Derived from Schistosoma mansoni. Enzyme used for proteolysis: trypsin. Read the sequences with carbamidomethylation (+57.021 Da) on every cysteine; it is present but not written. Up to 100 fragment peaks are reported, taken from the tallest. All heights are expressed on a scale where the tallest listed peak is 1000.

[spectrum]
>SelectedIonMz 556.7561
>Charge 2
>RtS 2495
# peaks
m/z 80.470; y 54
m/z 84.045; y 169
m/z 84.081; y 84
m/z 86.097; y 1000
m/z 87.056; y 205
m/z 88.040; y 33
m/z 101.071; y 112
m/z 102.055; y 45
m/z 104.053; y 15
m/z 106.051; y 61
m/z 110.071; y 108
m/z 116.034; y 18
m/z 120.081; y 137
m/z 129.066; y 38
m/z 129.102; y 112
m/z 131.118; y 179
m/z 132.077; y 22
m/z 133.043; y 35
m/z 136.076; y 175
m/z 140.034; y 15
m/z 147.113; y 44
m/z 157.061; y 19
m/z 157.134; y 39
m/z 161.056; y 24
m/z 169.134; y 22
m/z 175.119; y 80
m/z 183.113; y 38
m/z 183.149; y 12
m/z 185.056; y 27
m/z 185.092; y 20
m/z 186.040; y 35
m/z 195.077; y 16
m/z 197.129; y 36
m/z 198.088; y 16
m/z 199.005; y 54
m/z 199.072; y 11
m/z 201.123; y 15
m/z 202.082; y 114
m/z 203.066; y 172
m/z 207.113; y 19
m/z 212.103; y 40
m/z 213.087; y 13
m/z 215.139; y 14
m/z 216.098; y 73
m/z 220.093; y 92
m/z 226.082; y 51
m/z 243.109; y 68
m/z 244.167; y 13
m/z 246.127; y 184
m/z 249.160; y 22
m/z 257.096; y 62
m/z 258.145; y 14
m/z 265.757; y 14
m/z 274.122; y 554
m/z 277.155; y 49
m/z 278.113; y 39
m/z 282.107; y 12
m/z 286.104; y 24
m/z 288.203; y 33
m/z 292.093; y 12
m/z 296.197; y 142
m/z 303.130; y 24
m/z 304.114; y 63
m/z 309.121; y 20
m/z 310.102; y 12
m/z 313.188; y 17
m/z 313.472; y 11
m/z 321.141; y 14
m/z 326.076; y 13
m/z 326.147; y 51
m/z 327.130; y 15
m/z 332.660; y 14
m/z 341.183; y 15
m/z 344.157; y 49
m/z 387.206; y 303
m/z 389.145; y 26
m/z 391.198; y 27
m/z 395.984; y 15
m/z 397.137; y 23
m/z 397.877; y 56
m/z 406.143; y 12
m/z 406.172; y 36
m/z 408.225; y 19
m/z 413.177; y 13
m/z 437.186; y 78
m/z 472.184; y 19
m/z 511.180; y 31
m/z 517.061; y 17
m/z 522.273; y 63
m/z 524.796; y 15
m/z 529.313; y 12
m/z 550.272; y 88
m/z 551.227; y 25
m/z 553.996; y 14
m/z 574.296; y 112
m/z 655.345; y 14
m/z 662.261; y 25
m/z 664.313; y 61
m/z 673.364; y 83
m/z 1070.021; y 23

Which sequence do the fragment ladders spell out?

The precursor at m/z 556.7561, charge 2+, has a neutral mass of 1111.498 Da.

y ions read from the C-terminal end; the starting point is water plus a proton (19.018):
y1 106.051: +87.033 = S
y2 220.093: +114.042 = N
y3 321.141: +101.048 = T
Remainder from the last y ion to MH+: 791.36 = a gap, not read here

Series: b; read from: N-terminus; start: a proton (1.007):
b2 274.122: +273.115 = a gap, perhaps C(+57.02) + L/I, or S + W
b3 387.206: +113.084 = L/I
b4 550.272: +163.066 = Y
b5 664.313: +114.041 = N

From b 664.313, y 321.141 and the neutral mass: 128.06 = Q

Together the steps give {273.115}LYNQTNS, with each open stretch written as its mass. Mass does not tell L from I, so L stands for either.

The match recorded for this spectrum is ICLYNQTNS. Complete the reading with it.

IC[+57.0215] accounts for the 273.115 gap (calc. 273.115).
Total: 1111.497 Da calculated, 1111.498 Da from the precursor.

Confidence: 99%
Ion assignments: 106.051 [y1 +S] | 220.093 [y2 +N] | 321.141 [y3 +T] | 274.122 [b2 +IC] | 387.206 [b3 +L] | 550.272 [b4 +Y] | 664.313 [b5 +N] | 88.040 [y1-18] | 202.082 [y2-18] | 203.066 [y2-17] | 303.130 [y3-18] | 304.114 [y3-17] | 246.127 [a2] | 522.273 [a4] | 198.088 [int TN-18] | 216.098 [int TN] | 243.109 [int NQ] | 249.160 [int LY-28] | 277.155 [int LY] | 278.113 [int YN] | 326.147 [int NQT-18] | 344.157 [int NQT] | 391.198 [int LYN] | 406.172 [int YNQ] | 437.186 [int CLY] | 551.227 [int CLYN] | 84.045 [immonium Q-17] | 86.097 [immonium L/I] | 87.056 [immonium N] | 101.071 [immonium Q] | 133.043 [immonium C(cam)] | 136.076 [immonium Y]